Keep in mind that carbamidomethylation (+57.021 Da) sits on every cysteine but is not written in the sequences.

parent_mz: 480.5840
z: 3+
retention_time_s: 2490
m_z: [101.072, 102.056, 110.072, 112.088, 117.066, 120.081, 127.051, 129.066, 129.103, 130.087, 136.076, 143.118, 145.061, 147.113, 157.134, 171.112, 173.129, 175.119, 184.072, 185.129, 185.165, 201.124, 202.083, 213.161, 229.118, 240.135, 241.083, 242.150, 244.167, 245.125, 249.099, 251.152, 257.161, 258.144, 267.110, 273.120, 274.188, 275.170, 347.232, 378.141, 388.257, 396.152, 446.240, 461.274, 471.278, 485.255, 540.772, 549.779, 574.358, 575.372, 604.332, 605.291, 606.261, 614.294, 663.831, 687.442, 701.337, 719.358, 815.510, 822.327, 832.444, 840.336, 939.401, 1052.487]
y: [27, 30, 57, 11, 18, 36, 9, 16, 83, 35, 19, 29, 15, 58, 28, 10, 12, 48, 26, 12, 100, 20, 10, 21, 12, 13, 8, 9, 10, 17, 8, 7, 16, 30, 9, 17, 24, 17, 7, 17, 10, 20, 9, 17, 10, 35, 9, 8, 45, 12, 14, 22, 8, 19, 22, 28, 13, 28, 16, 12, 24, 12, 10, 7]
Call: LVEEHLDSEIQK (0.99)
Molecular formula: C62H102N16O23
Calculated monoisotopic mass: 1438.7304 Da
Error: -0.1 ppm
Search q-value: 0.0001
From protein: Thioredoxin domain-containing protein 9 (TXNDC9, O14530)
Protein's organism: Homo sapiens
Observed mass: 1438.730 Da
Residues whose order the peaks leave open: S8-E9
Marked peaks: 185.17 (a2); 129.10 (y1-H2O); 147.11 (y1); 110.07 (immonium H); 485.26 (y8++); 130.09 (y1-NH3); 258.14 (y2-NH3); 102.06 (immonium E); 719.36 (y6); 101.07 (immonium Q); 832.44 (y7); 605.29 (y10-H2O++); 663.83 (y11++); 213.16 (b2); 396.15 (int. EEH); 614.29 (y10++); 378.14 (int. EEH-H2O); 275.17 (y2); 257.16 (y2-H2O); 604.33 (y5); 388.26 (y3); 540.77 (y9-H2O++); 549.78 (y9++); 1052.49 (b9)

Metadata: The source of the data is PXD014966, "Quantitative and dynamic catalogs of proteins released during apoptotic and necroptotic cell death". Derived from Homo sapiens. Experimental condition: time: 7 h; method: label-free. The proteins underwent trypsin digestion. Fragmentation | HCD.